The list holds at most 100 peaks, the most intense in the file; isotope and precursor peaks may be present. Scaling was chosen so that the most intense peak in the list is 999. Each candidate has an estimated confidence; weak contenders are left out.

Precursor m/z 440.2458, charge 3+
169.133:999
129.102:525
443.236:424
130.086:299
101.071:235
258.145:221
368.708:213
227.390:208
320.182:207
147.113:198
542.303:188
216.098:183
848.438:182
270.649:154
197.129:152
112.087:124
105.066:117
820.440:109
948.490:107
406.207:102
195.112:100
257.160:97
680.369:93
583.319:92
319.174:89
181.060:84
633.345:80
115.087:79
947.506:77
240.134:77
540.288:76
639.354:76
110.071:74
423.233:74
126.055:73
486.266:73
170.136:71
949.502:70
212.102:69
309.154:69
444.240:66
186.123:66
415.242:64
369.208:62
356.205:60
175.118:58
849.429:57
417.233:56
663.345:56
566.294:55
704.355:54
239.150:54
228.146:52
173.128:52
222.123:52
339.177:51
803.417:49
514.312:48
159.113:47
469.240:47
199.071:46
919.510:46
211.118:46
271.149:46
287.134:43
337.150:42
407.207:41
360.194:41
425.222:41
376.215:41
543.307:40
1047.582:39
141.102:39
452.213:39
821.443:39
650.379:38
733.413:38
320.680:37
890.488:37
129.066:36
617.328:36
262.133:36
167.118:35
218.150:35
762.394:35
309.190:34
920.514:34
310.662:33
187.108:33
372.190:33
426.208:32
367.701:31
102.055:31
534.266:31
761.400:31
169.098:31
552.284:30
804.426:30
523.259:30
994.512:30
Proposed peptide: PVSQARPPPNQK (prob. 0.99)
Chemical formula: C57H95N19O17
Theoretical neutral mass: 1317.7153 Da
Error: +0.2 ppm
Cleavages seen: 6 of 11
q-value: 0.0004
Protein match: Parafibromin (CDC73, Q6P1J9)
Measured neutral mass: 1317.716 Da
Residues whose order the peaks leave open: P1-V2, S3-R6, N10-Q11
Peaks accounted for: 147.113 y1, 195.112 y3^2, 486.266 y4, 583.319 y5, 680.369 y6, 197.129 b2, 639.354 b6, 320.182 b6^2, 368.708 b7^2, 417.233 b8^2, 129.102 y1-H2O, 130.086 y1-NH3, 257.160 y2-H2O, 258.145 y2-NH3, 372.190 y3-NH3, 469.240 y4-NH3, 566.294 y5-NH3, 663.345 y6-NH3, 890.488 y8-NH3, 360.194 b7-NH3^2, 169.133 a2, 287.134 int(SQA), 309.154 int(PPN), 356.205 int(QAR), 406.207 int(PPPN), 443.236 int(SQAR), 534.266 int(PPPNQ), 101.071 Imm-Q, 112.087 Imm-R-NH3, 170.136 a2 13C, 369.208 b7^2 13C, 407.207 int(PPPN) 13C, 444.240 int(SQAR) 13C

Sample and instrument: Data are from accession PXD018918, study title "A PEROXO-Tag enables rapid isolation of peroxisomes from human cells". The sample analysed here came from Homo sapiens. The study introduces a peroxisome-targeted 3XHA epitope tag (PEROXO-Tag) and an anti-HA immunoprecipitation workflow for rapid isolation of peroxisomes from HEK293T cells, characterised by proteomics. Experimental condition: strain: HEK293T; material: whole-cell lysate; extract: none (whole-cell digest); pool: Control-PEROXO and HA-PEROXO cells combined, high pH fractionated. Digestion enzyme: trypsin. Acquisition instrument: Q Exactive HF-X.